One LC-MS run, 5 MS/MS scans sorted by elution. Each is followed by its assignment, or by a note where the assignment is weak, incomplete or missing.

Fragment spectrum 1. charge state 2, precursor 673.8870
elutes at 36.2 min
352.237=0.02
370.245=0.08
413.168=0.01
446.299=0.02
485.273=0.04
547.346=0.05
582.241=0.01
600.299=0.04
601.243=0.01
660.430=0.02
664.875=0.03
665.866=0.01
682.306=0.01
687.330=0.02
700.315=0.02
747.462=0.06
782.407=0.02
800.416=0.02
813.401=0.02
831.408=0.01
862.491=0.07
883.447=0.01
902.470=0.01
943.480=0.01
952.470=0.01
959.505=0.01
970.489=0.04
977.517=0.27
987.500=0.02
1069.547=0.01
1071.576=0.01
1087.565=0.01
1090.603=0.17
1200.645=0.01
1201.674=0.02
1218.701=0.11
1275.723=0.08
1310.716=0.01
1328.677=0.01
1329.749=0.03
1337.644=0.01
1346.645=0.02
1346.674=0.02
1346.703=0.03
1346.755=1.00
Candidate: AGKIDDSITSVLK - very high
Explained peaks:
y4 446.299
y5 547.346
y6 660.430
y7 747.462
y8 862.491
y9 977.517
y10 1090.603
y11 1218.701
y12 1275.723
b4 370.245
b5 485.273
b6 600.299
b7 687.330
b8 800.416
b11 1087.565
b12 1200.645
y9-18 959.505
y11-17 1201.674
b4-18 352.237
b8-18 782.407
b9-18 883.447
b10-18 970.489
b11-18 1069.547
precursor-18^2 664.875
precursor 1346.755

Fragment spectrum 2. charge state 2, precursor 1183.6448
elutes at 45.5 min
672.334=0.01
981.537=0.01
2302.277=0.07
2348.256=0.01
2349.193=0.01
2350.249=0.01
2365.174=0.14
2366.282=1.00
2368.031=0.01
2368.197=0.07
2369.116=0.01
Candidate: M[Oxidation]KELILNDGNKIPLVGFGTYK - low
Explained peaks:
y6 672.334
y9 981.537
precursor 2366.282

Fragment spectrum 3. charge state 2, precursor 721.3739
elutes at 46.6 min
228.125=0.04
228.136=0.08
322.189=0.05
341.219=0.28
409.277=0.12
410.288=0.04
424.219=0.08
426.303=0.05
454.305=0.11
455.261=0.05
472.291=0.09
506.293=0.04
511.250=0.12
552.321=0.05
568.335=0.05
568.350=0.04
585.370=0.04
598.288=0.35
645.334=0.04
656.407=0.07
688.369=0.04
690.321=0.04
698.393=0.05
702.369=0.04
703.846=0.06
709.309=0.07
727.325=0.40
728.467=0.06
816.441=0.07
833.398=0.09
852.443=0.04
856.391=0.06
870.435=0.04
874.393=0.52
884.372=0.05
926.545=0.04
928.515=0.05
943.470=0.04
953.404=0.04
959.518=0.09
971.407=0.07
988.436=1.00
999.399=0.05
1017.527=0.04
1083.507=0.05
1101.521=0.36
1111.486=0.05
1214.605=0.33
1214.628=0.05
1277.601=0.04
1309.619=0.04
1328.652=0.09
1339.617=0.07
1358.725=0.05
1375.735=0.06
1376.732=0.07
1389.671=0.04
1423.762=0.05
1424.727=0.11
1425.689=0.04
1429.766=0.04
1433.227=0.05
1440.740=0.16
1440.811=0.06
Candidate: LNLLNFESSYNK - very high
Explained peaks:
y3 424.219
y4 511.250
y5 598.288
y6 727.325
y7 874.393
y8 988.436
y9 1101.521
y10 1214.605
y11 1328.652
b2 228.136
b3 341.219
b4 454.305
b5 568.350
y6-18 709.309
y7-18 856.391
y8-17 971.407
y9-18 1083.507
b6-17 698.393
b11-18 1277.601
internal NLLN 455.261

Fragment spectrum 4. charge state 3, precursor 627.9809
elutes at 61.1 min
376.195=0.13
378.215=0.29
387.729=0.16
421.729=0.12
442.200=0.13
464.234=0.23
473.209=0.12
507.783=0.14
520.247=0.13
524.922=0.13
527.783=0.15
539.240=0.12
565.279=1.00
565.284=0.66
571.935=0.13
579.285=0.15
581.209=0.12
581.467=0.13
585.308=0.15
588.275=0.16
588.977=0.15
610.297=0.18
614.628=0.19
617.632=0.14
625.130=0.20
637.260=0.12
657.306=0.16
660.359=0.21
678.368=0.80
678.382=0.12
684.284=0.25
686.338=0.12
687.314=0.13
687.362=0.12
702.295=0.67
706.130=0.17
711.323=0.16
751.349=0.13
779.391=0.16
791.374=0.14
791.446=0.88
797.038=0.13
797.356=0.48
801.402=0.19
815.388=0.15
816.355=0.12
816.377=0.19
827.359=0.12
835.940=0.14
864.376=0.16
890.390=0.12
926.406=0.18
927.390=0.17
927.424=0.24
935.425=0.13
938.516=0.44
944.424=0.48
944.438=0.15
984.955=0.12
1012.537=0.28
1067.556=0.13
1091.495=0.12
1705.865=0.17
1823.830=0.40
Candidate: QSEIEDLEFLLTETSK - high
Explained peaks:
y4 464.234
y5 565.284
y6 678.368
y7 791.446
y8 938.516
y9 1067.556
b6 702.295
b7 815.388
b8 944.424
b9 1091.495
y6-18 660.359
b6-18 684.284
b7-18 797.356
b8-18 926.406
b8-17 927.390

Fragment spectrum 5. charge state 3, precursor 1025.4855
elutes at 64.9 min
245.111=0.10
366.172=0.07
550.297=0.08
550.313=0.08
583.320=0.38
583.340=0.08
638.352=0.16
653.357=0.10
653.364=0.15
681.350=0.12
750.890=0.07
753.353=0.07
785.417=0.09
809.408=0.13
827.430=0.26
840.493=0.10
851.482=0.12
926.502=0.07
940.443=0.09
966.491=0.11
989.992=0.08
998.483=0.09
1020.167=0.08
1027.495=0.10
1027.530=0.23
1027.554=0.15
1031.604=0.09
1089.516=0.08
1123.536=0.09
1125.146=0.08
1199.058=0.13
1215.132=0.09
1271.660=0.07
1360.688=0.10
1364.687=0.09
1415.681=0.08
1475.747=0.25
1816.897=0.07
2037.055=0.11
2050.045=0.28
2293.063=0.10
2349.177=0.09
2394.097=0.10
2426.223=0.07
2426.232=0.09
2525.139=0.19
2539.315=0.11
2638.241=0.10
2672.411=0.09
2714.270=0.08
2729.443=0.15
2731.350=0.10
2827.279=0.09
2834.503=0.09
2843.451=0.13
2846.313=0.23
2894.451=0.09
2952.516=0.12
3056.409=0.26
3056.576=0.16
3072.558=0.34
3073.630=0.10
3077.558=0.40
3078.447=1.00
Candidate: DLHALMTDSQDWWPADFGHYGPLFVR - high
Explained peaks:
y7 851.482
y13 1475.747
y18^2 1089.516
y19 2293.063
y20 2394.097
y21 2525.139
y22 2638.241
y24 2846.313
b3 366.172
b5 550.297
b6 681.350
y12-18 1360.688

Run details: The sample material stems from Chryseobacterium nematophagum. Peptides were generated by digestion with trypsin. Measurements were performed with timsTOF HT as the instrument.